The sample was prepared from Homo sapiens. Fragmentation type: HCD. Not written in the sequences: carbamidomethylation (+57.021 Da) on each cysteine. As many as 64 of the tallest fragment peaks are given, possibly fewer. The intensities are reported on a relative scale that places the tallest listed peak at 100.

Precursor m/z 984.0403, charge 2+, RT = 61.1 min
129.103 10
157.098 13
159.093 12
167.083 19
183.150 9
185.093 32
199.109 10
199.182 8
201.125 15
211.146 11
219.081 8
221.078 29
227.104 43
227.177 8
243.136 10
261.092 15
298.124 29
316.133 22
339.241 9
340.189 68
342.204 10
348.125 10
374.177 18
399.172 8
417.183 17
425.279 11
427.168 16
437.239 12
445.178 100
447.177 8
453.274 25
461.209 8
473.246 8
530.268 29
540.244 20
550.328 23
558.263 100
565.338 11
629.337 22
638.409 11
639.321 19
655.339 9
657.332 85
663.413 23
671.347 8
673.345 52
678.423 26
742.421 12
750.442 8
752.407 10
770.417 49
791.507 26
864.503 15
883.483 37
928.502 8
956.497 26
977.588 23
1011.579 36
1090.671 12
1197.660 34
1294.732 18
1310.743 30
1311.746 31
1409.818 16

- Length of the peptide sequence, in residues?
  Residues: 17.

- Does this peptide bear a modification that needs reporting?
  Negative.

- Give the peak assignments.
    221.078 y2
  673.345 y6
  883.483 y8
  1011.579 y9
  1197.660 y10
  1310.743 y11
  1409.818 y12
  185.093 b2
  316.133 b3
  445.178 b4
  558.263 b5
  657.332 b6
  770.417 b7
  956.497 b8
  1294.732 b11
  655.339 y6-H2O
  167.083 b2-H2O
  298.124 b3-H2O
  427.168 b4-H2O
  639.321 b6-H2O
  752.407 b7-H2O
  157.098 a2
  417.183 a4
  530.268 a5
  629.337 a6
  742.421 a7
  928.502 a8
  183.150 int PL-CO
  199.109 int PE-CO
  199.182 int LL-CO
  201.125 int LS
  211.146 int PL
  219.081 int SM
  227.104 int PE
  227.177 int LL
  243.136 int EL
  261.092 int ME
  339.241 int KPL
  340.189 int LPE
  342.204 int ELV
  348.125 int SME
  374.177 int MEL
  437.239 int PLPE
  453.274 int LPEL
  461.209 int SMEL
  473.246 int MELV
  550.328 int PLPEL
  663.413 int PLPELL
  159.093 immonium W
  1311.746 y11 13C

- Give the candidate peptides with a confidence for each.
  PSMELVLWKPLPELLSD - 99%

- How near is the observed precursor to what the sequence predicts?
  The calculated m/z is 984.0315, so the error is +8.9 ppm.